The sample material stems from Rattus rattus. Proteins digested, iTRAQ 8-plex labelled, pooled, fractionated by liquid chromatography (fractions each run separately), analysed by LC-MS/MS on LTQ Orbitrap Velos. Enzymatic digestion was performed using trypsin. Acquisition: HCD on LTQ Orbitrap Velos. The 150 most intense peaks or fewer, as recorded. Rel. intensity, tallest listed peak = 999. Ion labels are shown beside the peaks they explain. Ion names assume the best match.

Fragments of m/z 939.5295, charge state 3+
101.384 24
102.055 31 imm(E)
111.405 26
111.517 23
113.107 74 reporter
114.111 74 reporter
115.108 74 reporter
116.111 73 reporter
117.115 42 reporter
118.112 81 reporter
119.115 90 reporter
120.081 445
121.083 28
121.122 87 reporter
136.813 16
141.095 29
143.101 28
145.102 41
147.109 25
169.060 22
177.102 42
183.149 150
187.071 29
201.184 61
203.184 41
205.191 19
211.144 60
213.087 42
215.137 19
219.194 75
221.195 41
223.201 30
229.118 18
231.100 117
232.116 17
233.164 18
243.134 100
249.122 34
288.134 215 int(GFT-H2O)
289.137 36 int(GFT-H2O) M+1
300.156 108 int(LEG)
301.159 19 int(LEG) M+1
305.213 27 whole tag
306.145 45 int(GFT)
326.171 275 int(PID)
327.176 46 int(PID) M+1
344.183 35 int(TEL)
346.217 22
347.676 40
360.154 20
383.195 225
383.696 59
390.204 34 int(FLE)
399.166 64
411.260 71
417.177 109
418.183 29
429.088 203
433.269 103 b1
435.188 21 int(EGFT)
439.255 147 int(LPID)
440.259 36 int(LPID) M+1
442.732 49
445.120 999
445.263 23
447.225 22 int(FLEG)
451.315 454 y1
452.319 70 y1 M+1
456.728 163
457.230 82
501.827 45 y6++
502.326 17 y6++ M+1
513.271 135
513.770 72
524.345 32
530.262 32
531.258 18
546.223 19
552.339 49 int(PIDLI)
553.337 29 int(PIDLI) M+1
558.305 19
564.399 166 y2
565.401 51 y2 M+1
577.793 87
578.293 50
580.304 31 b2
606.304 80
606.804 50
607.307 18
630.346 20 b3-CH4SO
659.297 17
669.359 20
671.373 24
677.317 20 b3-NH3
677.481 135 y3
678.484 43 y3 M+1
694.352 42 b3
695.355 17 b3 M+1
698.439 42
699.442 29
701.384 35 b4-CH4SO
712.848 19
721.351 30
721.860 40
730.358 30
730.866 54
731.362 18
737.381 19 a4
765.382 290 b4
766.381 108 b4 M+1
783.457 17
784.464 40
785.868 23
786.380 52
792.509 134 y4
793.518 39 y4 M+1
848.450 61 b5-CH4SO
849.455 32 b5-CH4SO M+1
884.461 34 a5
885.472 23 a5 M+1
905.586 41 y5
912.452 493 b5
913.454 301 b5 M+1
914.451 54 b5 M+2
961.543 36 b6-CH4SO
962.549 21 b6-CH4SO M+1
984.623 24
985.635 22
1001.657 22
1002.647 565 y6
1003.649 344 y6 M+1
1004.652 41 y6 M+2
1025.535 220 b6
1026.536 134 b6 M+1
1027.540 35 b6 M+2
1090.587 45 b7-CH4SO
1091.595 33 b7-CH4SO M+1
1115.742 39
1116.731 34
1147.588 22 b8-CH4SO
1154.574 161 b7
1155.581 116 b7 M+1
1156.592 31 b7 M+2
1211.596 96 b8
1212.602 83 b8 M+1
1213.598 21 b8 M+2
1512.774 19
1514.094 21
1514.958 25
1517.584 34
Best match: [iTRAQ8plex]-QM[Oxidation]NAFLEGFTELLPIDLIK[iTRAQ8plex]
Posterior probability: 99%
Modified residues: an iTRAQ 8-plex tag on the N-terminus, oxidation on M2 and an iTRAQ 8-plex tag on K19
Calculated mass: 2815.5655 Da
Share of listed intensity explained: 57%
Order not fixed by the main ion series: F9-L13